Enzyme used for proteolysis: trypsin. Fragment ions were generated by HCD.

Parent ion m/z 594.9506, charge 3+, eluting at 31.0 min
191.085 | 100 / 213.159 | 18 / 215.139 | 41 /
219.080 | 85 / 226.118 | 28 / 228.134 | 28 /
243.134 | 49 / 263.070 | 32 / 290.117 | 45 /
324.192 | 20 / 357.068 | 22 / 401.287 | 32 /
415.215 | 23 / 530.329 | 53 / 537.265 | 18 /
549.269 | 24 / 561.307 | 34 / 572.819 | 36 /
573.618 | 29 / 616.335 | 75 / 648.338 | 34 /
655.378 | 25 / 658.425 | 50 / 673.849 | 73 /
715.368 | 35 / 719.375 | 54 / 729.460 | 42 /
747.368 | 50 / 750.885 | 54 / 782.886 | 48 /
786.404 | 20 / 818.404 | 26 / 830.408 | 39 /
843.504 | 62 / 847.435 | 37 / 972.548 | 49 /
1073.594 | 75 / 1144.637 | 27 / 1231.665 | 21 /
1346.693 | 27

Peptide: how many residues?
The peptide has 16 residues.

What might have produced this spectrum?
M[Oxidation]AAM[Oxidation]DSATENAKELIR (99%)

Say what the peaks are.
191.085: a2, 219.080: b2, 226.118: b3-CH4SO, 263.070: int M[Oxidation]D, 290.117: b3, 401.287: y3, 530.329: y4, 572.819: y10++, 573.618: prec-CH4SO+++, 616.335: y11++, 658.425: y5, 673.849: y12++, 715.368: y13-CH4SO++, 729.460: y6, 747.368: y13++, 750.885: y14-CH4SO++, 782.886: y14++, 786.404: y15-CH4SO++, 818.404: y15++, 843.504: y7, 972.548: y8, 1073.594: y9, 1144.637: y10, 1231.665: y11, 1346.693: y12
Probable second peptide in the scan: ELVQASPVM[Oxidation]AK (2+, m/z 594.82): 243.134: b2, 561.307: y5, 648.338: y6, 719.375: y7, 847.435: y8